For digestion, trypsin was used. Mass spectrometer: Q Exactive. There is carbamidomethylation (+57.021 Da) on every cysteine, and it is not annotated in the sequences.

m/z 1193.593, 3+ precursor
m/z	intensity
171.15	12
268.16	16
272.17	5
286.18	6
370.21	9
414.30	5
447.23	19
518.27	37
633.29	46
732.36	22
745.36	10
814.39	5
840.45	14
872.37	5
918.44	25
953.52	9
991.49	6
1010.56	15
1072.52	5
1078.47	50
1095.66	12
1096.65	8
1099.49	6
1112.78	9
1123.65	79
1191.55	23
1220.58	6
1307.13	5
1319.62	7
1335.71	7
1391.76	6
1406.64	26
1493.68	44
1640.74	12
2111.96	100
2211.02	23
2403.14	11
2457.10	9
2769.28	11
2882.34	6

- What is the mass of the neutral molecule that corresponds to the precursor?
  (m/z − 1.00728) × 3 = 3577.757 Da.

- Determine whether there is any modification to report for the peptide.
  Negative.

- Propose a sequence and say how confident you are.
  RILVQDDLGLPNGLTFDAFSSQLCWVDAGTNR, 0.99

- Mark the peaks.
  447.23 = y4+, 518.27 = y5+, 633.29 = y6+, 732.36 = y7+, 918.44 = y8+, 1078.47 = y9+, 1191.55 = y10+, 1319.62 = y11+, 1406.64 = y12+, 1493.68 = y13+, 1640.74 = y14+, 840.45 = b7+, 1010.56 = b9+, 1123.65 = b10+, 1391.76 = b13+, 268.16 = internal GLP

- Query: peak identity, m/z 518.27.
  The peak at m/z 518.27 is the ion y5+, which here means the last 5 residues (AGTNR), charge 1+.

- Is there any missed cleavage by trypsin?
  1: after R1.

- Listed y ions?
  y4, y5, y6, y7, y8, y9, y10, y11, y12, y13 and y14.

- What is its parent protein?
  Nidogen-1 (NID1, P14543), residues 1101 to 1132.